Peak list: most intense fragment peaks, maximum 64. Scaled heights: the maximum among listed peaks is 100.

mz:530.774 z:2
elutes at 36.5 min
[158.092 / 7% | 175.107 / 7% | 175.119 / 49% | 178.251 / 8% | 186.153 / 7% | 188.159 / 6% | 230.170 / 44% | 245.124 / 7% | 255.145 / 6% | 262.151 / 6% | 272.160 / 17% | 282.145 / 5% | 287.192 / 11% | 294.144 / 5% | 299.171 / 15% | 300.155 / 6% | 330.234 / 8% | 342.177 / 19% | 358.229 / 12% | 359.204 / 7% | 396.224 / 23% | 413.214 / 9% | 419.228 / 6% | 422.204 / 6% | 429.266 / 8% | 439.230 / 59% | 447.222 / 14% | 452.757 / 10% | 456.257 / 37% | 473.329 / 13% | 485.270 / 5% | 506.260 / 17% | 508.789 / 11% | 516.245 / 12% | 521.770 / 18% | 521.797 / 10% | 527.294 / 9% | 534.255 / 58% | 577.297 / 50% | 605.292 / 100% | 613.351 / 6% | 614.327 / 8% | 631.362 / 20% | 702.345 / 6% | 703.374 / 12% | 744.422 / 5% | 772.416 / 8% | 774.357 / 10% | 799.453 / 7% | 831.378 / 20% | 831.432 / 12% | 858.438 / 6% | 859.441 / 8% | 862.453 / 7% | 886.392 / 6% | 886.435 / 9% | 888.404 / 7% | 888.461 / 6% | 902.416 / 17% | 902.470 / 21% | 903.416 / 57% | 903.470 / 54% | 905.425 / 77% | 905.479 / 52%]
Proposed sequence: (tmt)-GC(cam)SAPPSR
Chance of being right: 0.99
Intensity explained: 50%
Cleavages seen: 7 of 7
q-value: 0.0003
From protein: Zinc finger HIT domain-containing protein 2 (ZNHIT2, Q9UHR6)
Protein positions: 56-63
Species: Homo sapiens
Measured neutral mass: 1059.533 Da
Annotated peaks:
m/z 175.119: y(1)
m/z 262.151: y(2)
m/z 359.204: y(3)
m/z 456.257: y(4)
m/z 527.294: y(5)
m/z 614.327: y(6)
m/z 774.357: y(7)
m/z 287.192: b(1)
m/z 447.222: b(2)
m/z 534.255: b(3)
m/z 605.292: b(4)
m/z 702.345: b(5)
m/z 886.435: b(7)
m/z 158.092: y(1)-NH3
m/z 245.124: y(2)-NH3
m/z 342.177: y(3)-NH3
m/z 439.230: y(4)-NH3
m/z 255.145: y(5)-H2O^2
m/z 516.245: b(3)-H2O
m/z 419.228: a(2)
m/z 506.260: a(3)
m/z 577.297: a(4)
m/z 858.438: a(7)
m/z 521.770: precursor-H2O^2
m/z 282.145: int PPS
m/z 230.170: intact tag

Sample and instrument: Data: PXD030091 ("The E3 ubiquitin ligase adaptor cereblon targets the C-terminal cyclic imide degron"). Species listed for the study: Homo sapiens and Bos taurus. Recorded for this sample: strain: HEK293T; material: cells. Cleaved with trypsin. Note that the data were acquired on Orbitrap Fusion Lumos with HCD fragmentation.